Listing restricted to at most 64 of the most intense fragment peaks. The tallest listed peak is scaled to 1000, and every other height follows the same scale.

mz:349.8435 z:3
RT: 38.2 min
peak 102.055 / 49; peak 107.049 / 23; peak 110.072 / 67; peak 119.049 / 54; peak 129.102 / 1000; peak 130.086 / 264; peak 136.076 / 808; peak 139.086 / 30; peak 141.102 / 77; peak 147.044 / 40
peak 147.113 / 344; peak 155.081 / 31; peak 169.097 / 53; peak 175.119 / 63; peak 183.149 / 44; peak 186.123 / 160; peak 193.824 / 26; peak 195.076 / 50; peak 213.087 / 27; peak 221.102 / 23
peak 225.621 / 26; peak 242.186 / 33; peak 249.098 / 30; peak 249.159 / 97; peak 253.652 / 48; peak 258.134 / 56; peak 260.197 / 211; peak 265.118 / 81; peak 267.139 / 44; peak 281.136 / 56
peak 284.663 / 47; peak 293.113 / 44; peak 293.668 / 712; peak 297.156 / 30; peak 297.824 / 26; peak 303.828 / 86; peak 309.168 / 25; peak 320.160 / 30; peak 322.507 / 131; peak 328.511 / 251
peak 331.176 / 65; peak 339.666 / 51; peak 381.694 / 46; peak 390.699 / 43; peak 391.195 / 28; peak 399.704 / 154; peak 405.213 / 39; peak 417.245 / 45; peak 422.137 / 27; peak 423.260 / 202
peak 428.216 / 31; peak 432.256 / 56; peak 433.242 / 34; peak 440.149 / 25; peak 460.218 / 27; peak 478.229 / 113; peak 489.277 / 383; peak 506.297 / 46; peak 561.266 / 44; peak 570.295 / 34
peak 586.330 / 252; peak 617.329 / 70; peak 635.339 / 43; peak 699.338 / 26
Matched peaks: 147.113 y1, 260.197 y2, 423.260 y3, 570.295 y4, 699.338 y5, 186.123 b2, 478.229 b4, 129.102 y1-18, 130.086 y1-17, 242.186 y2-18, 506.297 y4-64, 635.339 y5-64, 169.097 b2-17, 331.176 b3-18, 460.218 b4-18, 561.266 b5-64, 328.511 parent-64^3, 422.137 int. YEM(ox)-18, 440.149 int. YEM(ox), 102.055 imm. E, 136.076 imm. Y
Candidate: GKYEM(ox)YLK
How sure: confident, 99%
Modifications: oxidation on M5 | Formula: C48H74N10O14S | Monoisotopic mass: 1046.5107 Da | Precursor mass error: -1.9 ppm | Bond coverage: 6 of 7 | Neutral mass: 1046.509 Da | Stretches of unproven order: G1-K2

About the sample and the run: Source organism: Homo sapiens. Recorded for this sample: extract: depleted plasma, basic reversed-phase peptide fraction; fraction: 5. Protease: trypsin. Precursor fragmentation: HCD.